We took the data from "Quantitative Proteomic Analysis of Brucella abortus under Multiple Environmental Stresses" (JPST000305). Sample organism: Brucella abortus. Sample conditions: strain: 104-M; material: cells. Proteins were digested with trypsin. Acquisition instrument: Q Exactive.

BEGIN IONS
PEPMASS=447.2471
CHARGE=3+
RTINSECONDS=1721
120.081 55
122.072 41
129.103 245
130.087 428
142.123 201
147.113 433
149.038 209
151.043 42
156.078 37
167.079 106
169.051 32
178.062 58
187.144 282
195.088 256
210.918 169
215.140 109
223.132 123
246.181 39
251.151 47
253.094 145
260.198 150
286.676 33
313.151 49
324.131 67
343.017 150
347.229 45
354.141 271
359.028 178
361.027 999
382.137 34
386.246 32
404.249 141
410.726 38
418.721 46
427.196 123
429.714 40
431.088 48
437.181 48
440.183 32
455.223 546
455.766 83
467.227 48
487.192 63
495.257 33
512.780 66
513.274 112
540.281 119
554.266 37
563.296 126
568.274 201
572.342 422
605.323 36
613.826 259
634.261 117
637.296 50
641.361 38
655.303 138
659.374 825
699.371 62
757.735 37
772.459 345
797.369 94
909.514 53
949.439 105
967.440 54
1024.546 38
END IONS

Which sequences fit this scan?
1) ITTDHISPAGSIK (99%)

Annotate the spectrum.
- 659.37: y7
- 147.11: y1
- 130.09: y1-NH3
- 572.34: y6
- 772.46: y8
- 187.14: a2
- 354.14: internal TDH
- 613.83: y12(2+)
- 129.10: y1-H2O
- 568.27: b5
- 260.20: y2
- 253.09: internal DH
- 404.25: y4
- 563.30: y11(2+)
- 540.28: a5
- 215.14: b2
- 512.78: y10(2+)
- 909.51: y9
- 313.15: internal SPAG
- 467.23: internal TDHI
- 251.15: internal HI
- 347.23: y3
- 1024.55: y10
- 641.36: y7-H2O
- 286.68: y6(2+)
- 386.25: y4-H2O
Another precursor seems to contribute: GHEYFLK, charge 2, m/z 447.23; its peaks: b2 195.09, b3 324.13, b4 487.19, b5 634.26, y5 699.37